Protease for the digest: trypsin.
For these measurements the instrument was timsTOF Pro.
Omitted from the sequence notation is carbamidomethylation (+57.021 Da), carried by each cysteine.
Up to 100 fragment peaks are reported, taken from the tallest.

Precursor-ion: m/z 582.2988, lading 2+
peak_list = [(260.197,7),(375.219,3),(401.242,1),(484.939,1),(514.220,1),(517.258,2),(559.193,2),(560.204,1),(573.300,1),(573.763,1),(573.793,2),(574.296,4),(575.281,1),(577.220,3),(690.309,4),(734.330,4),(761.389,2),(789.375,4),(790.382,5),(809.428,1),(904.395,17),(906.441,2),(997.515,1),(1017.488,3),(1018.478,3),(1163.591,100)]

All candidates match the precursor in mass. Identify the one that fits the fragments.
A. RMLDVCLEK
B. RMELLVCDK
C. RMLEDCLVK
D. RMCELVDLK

D, which is RMCELVDLK.

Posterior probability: 99%
Fragment matches:
260.20	y2
375.22	y3
560.20	b4-NH3
573.30	prec-H2O^2
573.79	prec-NH3^2
577.22	b4
690.31	b5
789.38	b6
904.40	b7
1017.49	b8
1163.59	prec